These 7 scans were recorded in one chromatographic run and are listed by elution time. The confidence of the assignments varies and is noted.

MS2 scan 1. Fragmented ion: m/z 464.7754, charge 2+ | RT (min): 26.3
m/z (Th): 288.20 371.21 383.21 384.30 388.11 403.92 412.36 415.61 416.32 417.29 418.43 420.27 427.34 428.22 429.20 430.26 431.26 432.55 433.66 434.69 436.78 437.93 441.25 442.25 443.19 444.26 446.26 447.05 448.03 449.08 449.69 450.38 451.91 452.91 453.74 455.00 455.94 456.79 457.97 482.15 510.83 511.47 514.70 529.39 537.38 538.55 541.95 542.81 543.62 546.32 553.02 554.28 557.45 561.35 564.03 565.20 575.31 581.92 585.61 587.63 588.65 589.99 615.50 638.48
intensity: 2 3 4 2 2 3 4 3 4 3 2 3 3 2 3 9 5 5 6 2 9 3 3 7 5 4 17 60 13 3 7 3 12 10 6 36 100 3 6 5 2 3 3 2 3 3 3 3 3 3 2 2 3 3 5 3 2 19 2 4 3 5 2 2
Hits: no peptide assigned
Measured neutral mass: 927.536 Da

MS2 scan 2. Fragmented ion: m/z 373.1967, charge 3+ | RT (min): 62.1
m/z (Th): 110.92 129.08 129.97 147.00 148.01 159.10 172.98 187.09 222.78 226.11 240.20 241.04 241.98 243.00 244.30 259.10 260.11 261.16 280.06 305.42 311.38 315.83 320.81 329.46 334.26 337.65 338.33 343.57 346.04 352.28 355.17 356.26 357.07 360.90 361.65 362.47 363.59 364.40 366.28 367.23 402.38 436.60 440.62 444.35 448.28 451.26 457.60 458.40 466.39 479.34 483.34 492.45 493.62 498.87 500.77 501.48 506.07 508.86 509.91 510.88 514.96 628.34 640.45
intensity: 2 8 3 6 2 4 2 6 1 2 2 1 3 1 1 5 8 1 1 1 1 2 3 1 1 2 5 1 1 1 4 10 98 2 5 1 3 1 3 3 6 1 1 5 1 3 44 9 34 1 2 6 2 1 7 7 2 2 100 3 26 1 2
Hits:
1) VSQNTHLYR [0.50]
2) other [0.50]
Measured neutral mass: 1116.568 Da
Fragment ions: 509.91 y8 2+, 466.39 y7 2+, 187.09 b2, 402.38 y6 2+, 338.33 y2, 159.10 a2, 451.26 y3

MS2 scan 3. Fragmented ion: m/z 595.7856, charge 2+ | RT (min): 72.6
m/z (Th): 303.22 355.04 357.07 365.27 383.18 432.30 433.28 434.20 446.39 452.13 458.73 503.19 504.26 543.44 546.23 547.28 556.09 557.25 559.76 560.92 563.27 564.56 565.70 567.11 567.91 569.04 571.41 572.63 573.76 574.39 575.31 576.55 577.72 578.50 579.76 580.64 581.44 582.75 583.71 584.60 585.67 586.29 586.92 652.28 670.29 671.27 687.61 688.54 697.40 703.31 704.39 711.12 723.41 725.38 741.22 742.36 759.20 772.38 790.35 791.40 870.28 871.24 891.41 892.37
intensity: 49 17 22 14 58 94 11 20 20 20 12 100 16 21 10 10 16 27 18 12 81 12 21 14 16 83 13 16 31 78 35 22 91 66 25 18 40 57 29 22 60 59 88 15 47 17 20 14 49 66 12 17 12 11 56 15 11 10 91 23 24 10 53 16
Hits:
1) EGLTSEAAEQR [0.99]
Chemical formula: C47H79N15O21
Theoretical neutral mass: 1189.5575 Da
Taxon: Pisum sativum
Measured neutral mass: 1189.557 Da
Fragment ions: 503.19 y4, 432.30 y3, 790.35 y7, 586.92 precursor-H2O 2+, 574.39 y5, 703.31 y6, 383.18 b4-H2O, 891.41 y8, 303.22 y2, 670.29 b7-H2O, 575.31 y5 isotope, 557.25 y5-NH3, 870.28 b9-H2O, 791.40 y7 isotope, 446.39 y8 2+, 671.27 b7-H2O isotope, 892.37 y8 isotope, 504.26 y4 isotope, 704.39 y6 isotope, 433.28 y3 isotope, 871.24 b9-H2O isotope, 772.38 y7-H2O

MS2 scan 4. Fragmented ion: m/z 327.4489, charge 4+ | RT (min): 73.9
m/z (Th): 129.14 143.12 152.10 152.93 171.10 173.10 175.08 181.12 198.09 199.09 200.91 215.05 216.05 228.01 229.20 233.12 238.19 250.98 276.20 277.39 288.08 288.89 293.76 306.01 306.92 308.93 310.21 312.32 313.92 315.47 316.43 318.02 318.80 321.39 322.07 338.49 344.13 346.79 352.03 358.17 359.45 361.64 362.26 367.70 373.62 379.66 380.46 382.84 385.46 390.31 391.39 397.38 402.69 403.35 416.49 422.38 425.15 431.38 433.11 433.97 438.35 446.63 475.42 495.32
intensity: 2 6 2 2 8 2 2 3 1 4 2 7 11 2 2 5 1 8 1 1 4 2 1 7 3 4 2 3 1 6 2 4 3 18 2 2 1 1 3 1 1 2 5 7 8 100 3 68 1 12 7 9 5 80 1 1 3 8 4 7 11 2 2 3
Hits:
1) VAFKPTSTISKK [0.95]
Chemical formula: C60H103N15O17
Theoretical neutral mass: 1305.7656 Da
Taxon: Pisum sativum
Measured neutral mass: 1305.766 Da
Fragment ions: 379.66 y10 3+, 403.35 y11 3+, 382.84 y7 2+, 373.62 y7-H2O 2+ or y10-H2O 3+, 171.10 b2, 143.12 a2, 362.26 y3, 475.42 y4

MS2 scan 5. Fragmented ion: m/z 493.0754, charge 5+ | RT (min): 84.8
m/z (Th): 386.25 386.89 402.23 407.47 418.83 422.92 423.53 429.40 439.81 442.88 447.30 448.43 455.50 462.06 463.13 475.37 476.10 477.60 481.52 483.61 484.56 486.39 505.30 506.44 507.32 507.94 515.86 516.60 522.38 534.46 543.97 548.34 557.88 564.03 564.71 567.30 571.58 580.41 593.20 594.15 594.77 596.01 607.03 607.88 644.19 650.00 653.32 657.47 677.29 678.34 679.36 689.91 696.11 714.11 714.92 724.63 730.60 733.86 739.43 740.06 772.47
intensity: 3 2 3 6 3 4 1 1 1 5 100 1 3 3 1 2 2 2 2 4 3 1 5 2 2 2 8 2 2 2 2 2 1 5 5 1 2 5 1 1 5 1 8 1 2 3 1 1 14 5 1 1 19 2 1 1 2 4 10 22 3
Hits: not identified
Measured neutral mass: 2460.341 Da

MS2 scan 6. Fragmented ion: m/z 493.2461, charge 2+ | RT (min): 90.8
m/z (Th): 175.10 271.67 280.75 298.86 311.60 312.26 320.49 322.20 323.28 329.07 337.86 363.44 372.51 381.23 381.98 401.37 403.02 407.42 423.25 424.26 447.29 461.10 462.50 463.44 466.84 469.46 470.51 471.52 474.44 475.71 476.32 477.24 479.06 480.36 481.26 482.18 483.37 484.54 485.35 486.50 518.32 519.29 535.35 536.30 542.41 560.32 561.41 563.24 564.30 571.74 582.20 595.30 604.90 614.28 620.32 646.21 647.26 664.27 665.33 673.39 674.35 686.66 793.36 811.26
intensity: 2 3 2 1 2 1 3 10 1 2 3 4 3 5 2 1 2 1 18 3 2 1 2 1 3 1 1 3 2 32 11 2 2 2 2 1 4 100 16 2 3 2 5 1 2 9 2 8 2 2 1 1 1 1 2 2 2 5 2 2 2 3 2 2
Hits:
1) (-17.03)-QLSNHTFR [0.90]
Chemical formula: C43H64N14O13
Theoretical neutral mass: 984.4777 Da
Measured neutral mass: 984.478 Da
Fragment ions: 484.54 precursor-H2O 2+, 423.25 y3, 322.20 y2, 560.32 y4, 563.24 b5, 381.23 y6 2+, 664.27 b6, 535.35 a5, 424.26 y3 isotope, 337.86 y5 2+, 280.75 y4 2+, 561.41 y4 isotope, 793.36 b7-H2O, 674.35 y5, 665.33 b6 isotope, 564.30 b5 isotope

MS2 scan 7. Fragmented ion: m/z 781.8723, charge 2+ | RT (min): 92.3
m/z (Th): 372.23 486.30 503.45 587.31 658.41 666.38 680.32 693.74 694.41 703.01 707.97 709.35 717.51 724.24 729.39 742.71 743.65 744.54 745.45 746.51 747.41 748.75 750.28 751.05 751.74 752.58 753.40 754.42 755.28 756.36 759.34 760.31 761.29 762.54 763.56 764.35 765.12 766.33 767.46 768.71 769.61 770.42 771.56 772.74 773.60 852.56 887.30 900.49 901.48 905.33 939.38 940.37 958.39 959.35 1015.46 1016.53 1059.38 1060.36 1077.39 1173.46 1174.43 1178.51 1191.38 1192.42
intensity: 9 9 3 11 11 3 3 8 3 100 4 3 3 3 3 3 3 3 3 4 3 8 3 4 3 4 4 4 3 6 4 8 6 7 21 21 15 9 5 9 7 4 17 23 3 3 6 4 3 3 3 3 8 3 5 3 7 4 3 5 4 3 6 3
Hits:
1) GTPEYDELATNPQK [0.99]
Chemical formula: C67H103N17O26
Theoretical neutral mass: 1561.7260 Da
Taxon: Pisum sativum
Measured neutral mass: 1561.730 Da
Fragment ions: 703.01 y12 2+, 772.74 precursor-H2O 2+, 771.56 y7, 658.41 y6, 587.31 y5, 486.30 y4, 372.23 y3, 693.74 y12-H2O 2+, 958.39 b9-H2O, 1059.38 b10-H2O, 887.30 b8-H2O, 1191.38 b11, 1173.46 b11-H2O, 1015.46 y9, 754.42 y7-NH3, 900.49 y8, 1060.36 b10-H2O isotope, 1077.39 b10, 959.35 b9-H2O isotope, 901.48 y8 isotope, 1178.51 y10, 1016.53 y9 isotope, 1192.42 b11 isotope, 905.33 b8

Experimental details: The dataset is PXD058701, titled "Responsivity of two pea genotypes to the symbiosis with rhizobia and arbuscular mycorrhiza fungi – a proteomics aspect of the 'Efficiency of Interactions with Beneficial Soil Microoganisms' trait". The analysed material came from Lathyrus oleraceus. The study compares root proteome responses of a highly symbiotically responsive pea genotype (k-8274) and a low-responsive genotype (k-3358) grown in non-sterile soil. Plants were left uninoculated, given mineral nitrogen, inoculated with rhizobia, or co-inoculated with rhizobia and arbuscular mycorrhizal fungi, and roots were harvested after four weeks. This deposit holds only a subset of runs (control and rhizobia plus AMF). Conditions of this sample: strain: k-8274 (cv. Vendevil, highly responsive); material: root; treatment: Rhizobium leguminosarum bv. viciae RCAM 1026 + arbuscular mycorrhizal fungi; time: 4 weeks growth; medium: non-sterile soil. Enzyme used for proteolysis: trypsin. Tandem mass spectra were obtained on LTQ Orbitrap by means of CID fragmentation. Fragment tolerance: 0.5 m/z.